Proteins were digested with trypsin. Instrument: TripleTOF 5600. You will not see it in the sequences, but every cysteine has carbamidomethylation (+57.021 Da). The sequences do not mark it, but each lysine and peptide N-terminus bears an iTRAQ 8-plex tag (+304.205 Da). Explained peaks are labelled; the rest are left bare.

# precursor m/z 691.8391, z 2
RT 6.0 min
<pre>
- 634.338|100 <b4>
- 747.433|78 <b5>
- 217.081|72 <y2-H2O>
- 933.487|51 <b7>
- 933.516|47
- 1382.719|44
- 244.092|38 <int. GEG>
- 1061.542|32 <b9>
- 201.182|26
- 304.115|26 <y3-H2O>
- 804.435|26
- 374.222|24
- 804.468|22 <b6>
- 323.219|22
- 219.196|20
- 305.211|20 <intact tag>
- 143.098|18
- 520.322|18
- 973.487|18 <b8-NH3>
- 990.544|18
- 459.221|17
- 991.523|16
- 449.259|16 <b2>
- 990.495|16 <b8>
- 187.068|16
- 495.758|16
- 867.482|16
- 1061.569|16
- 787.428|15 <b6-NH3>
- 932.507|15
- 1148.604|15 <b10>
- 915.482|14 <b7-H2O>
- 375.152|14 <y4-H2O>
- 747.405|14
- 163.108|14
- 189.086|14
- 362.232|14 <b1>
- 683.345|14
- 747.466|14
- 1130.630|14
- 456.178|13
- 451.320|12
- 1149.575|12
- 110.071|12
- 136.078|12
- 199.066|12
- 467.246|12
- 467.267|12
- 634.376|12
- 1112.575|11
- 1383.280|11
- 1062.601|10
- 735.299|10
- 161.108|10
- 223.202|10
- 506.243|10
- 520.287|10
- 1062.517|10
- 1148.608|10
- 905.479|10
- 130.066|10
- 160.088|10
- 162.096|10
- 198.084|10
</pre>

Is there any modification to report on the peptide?
The answer is no.

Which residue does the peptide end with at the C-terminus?
Serine, S.

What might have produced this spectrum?
GSANLGEGASES - 0.99

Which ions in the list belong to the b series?
b1, b2, b4, b5, b6, b7, b8, b9 and b10.

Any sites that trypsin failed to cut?
Count: 0.

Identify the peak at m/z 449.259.
m/z 449.259 = b2; the first 2 residues (GS), charge 1+.